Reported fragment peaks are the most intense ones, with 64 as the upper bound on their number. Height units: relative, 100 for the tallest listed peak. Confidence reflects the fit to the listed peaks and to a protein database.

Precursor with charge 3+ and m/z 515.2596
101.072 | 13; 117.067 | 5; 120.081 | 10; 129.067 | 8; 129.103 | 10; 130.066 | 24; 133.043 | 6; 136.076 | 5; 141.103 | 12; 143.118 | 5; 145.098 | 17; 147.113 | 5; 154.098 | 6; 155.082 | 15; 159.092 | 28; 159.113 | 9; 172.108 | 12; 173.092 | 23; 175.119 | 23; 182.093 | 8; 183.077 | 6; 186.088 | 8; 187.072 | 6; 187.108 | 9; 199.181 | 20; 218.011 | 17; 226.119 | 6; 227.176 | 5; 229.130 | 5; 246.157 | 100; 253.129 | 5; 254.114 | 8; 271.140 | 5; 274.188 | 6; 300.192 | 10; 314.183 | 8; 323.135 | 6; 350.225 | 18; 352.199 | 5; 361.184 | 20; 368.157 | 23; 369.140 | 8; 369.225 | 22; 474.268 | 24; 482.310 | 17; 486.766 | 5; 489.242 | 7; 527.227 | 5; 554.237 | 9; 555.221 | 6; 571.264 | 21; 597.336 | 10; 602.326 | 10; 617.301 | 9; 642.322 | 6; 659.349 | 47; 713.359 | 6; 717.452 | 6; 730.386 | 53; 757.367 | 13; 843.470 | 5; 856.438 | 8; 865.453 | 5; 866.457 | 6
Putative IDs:
1) QAADWK[GG]AGQLDAR (almost certain, 99%)
Elemental formula: C65H102N22O22 | Calculated monoisotopic mass: 1542.7539 Da | Mass error: +2.0 ppm | Intensity explained: 54% | Backbone bonds with an ion: 9 of 12 | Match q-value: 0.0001 | Species: Homo sapiens | Measured neutral mass: 1542.757 Da
Fragment matches:
mz,ion
101.072,a1
129.067,internal AG
159.092,imm(W)
172.108,a2
175.119,y1
182.093,b2-18
183.077,b2-17
186.088,internal GQ
187.072,internal AD
229.130,y2-17
246.157,y2
253.129,b3-18
254.114,b3-17
271.140,b3
314.183,internal K[GG]A
361.184,y3
368.157,b4-18
369.140,b4-17
474.268,y4
486.766,y8^2
554.237,b5-18
555.221,b5-17
602.326,y5
642.322,y6-17
659.349,y6
713.359,y7-17
730.386,y7

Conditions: The sample was prepared from Homo sapiens. Recorded for this sample: strain: U2OS; material: cells; treatment: MG132 (proteasome inhibitor); dose: 10 µM; time: 4 h; medium: DMEM with 10% fetal bovine serum; extract: diGly (K-ε-GG) antibody enrichment; fraction: pool P1. Cleavage enzyme: trypsin. The spectra come from Q Exactive, and fragmentation was by HCD.